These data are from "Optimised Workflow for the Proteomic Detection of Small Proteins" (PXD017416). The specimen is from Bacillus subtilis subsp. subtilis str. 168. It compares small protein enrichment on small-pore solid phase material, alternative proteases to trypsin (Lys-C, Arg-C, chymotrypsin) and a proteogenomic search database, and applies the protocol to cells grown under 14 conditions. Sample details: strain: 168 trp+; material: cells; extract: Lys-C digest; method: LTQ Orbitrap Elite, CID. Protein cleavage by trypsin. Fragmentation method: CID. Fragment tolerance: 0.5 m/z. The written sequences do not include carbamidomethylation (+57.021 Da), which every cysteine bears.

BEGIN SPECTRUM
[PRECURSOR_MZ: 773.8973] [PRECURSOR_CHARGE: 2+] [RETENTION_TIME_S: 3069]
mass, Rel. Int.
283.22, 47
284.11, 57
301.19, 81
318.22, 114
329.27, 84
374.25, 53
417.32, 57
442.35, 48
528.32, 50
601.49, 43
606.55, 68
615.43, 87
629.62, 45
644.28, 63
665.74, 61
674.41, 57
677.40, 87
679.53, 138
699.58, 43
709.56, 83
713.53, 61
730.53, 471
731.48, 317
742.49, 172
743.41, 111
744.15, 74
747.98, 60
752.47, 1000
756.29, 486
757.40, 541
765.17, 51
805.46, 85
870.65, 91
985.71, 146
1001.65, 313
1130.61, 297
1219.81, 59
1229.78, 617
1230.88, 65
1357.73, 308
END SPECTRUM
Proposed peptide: no reliable match
Neutral mass: 1545.780 Da